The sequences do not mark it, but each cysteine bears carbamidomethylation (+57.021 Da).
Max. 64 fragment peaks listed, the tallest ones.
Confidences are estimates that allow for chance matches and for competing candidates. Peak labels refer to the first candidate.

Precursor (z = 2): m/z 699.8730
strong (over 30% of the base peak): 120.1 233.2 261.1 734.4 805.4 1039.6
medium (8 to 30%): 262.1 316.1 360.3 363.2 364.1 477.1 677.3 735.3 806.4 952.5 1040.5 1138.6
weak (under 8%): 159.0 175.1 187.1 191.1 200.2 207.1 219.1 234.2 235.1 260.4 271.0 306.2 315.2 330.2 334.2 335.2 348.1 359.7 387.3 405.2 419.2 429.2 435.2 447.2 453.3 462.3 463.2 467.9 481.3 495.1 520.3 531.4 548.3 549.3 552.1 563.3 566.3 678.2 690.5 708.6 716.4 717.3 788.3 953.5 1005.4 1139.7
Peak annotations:
m/z 175.1: y1 +R
m/z 262.1: y2 +S
m/z 363.2: y3 +T
m/z 462.3: y4 +V
m/z 563.3: y5 +T
m/z 677.3: y6 +N
m/z 734.4: y7 +G
m/z 805.4: y8 +A
m/z 952.5: y9 +F
m/z 477.1: y9^2
m/z 1039.6: y10 +S
m/z 1138.6: y11 +V
m/z 261.1: b2 +FI
m/z 360.3: b3 +V
m/z 447.2: b4 +S
m/z 716.4: y7-H2O
m/z 717.3: y7-NH3
m/z 788.3: y8-NH3
m/z 429.2: b4-H2O
m/z 233.2: a2
m/z 419.2: a4
m/z 566.3: a5
m/z 678.2: y6 M+1
m/z 735.3: y7 M+1
m/z 806.4: y8 M+1
m/z 953.5: y9 M+1
m/z 1040.5: y10 M+1
m/z 1139.7: y11 M+1
Top hit: FIVSFAGNTVTSR
ID confidence: very high
Modifications: none; Elemental formula: C63H99N17O19; Monoisotopic mass: 1397.7303 Da; Backbone bonds with an ion: 11 of 12; Precursor neutral mass: 1397.731 Da

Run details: Species listed for the study: Rhizobium sp. Leaf68 and Sphingomonas sp. Leaf257. Cell pellets lysed in urea with sonication, reduced, alkylated, trypsin digested, C18 desalted; analysed by nanoUPLC on Orbitrap Fusion Tribrid, 3% ACN/0.1% FA resolubilization. Proteins were digested with trypsin. Setup: Orbitrap Fusion, HCD. Fragment m/z values are accurate only to about 0.5.